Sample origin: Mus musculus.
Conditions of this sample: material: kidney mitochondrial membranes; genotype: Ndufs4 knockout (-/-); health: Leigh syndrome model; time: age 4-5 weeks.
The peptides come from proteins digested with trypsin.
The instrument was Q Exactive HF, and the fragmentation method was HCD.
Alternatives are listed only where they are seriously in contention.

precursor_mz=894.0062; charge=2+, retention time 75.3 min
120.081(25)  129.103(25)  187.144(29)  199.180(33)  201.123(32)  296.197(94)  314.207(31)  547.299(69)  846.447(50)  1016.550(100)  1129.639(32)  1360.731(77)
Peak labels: {"201.123": "b2", "296.197": "b3-H2O", "314.207": "b3", "547.299": "y4", "846.447": "y7", "1016.550": "y9", "1129.639": "y10", "1360.731": "y13"}
Interpretation: LSLLGSSLGLALDWVSR, 0.90
Calculated monoisotopic mass: 1785.9989 Da
Error: -0.6 ppm
Intensity explained: 81%
Bond coverage: 7 of 16
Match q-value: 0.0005
Neutral mass: 1785.998 Da
Peptide ends: one end was not made by the enzyme
Residues whose order the peaks leave open: L1-S2, G5-S7, G9-L10, A11-D13, W14-R17